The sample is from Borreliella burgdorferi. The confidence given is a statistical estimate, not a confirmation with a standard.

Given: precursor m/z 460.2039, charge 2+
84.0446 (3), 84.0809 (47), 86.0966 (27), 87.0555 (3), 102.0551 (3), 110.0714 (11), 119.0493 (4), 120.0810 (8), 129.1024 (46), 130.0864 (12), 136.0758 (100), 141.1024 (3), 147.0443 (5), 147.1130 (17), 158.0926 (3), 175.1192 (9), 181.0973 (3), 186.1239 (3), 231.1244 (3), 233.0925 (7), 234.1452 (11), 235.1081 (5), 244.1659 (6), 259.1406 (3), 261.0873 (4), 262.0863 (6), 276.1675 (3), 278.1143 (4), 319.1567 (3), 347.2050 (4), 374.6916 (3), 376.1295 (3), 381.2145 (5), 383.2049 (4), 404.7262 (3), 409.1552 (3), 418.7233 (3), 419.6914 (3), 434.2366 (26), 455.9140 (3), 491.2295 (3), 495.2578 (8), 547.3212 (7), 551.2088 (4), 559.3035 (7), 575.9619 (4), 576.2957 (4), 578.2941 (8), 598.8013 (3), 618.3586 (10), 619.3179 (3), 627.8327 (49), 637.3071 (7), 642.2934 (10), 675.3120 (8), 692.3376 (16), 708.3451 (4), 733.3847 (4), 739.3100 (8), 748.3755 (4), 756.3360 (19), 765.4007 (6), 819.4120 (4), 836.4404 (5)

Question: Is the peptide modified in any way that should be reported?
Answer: Yes, the peptide carries oxidation on M3.

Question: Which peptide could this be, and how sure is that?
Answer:
1) YNM(ox)NFSK	very high

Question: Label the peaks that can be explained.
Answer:
- y1, 147.1130
- y2, 234.1452
- y3, 381.2145
- y4, 495.2578
- y5, 642.2934
- y6, 756.3360
- b2, 278.1143
- y1-18, 129.1024
- y1-17, 130.0864
- y5-64, 578.2941
- y6-64, 692.3376
- y6-17, 739.3100
- b2-17, 261.0873
- internal NM(ox)N, 376.1295
- internal M(ox)NF, 409.1552
- imm. K-17, 84.0809
- imm. N, 87.0555
- imm. F, 120.0810
- imm. Y, 136.0758

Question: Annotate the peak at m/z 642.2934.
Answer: The peak at m/z 642.2934 belongs to y5, i.e. the last 5 residues (MNFSK), charge 1+.

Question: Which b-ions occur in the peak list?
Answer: b2.

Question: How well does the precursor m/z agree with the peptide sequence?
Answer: Calculation gives m/z 460.2026, hence an error of +2.9 ppm.

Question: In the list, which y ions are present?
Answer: y1, y2, y3, y4, y5 and y6.